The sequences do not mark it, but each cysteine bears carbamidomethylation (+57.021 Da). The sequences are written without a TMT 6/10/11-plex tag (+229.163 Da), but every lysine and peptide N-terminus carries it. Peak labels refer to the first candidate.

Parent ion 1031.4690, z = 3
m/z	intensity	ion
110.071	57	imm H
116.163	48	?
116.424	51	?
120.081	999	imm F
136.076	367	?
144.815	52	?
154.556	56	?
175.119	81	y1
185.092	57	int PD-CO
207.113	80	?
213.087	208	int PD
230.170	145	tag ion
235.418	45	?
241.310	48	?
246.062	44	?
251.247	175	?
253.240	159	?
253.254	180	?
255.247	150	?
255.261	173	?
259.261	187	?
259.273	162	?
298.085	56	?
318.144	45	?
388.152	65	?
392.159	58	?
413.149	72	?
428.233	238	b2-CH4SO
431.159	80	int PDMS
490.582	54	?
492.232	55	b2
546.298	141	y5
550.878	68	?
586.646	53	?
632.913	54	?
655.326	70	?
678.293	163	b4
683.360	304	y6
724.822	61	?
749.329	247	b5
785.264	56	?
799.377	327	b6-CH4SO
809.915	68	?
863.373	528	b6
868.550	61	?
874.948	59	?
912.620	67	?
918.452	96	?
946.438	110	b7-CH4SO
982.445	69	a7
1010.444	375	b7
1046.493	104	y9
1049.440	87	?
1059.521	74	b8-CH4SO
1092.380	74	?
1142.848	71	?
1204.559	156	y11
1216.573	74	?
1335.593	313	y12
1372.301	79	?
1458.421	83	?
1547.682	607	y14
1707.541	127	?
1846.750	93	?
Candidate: M[Oxidation]N[Deamidated]GEANFISSFTPDMSASFEHSGNLR
Confidence in the match: 0.90
Theoretical neutral mass: 3091.3854 Da | Mass error: -0.1 ppm | Bonds covered: 12 of 25 | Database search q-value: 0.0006 | Protein: Vitellinogen open beta-sheet domain-containing protein (MGAL_10B011716, A0A8B6HL13) | Position in protein: 1803-1828 | Protein's organism: Mytilus galloprovincialis | Observed mass: 3091.385 Da | Order taken from the database: M1-N2, G3-E4, I8-T12, P13-D14, S16-A17, S18-E20, S22-L25

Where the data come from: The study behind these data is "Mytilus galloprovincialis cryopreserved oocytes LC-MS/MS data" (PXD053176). The origin of the sample is Mytilus galloprovincialis. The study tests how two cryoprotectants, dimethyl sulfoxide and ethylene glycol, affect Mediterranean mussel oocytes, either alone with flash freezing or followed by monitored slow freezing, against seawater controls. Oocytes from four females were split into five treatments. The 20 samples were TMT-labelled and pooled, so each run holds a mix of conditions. The sample: material: oocytes; multiplexed conditions: seawater control, DMSO 1.5 M, ethylene glycol 1.5 M, each cryoprotectant with flash freezing or monitored slow freezing; fraction: 5. The sample was digested using trypsin. Tandem mass spectra were obtained on LTQ Orbitrap Elite.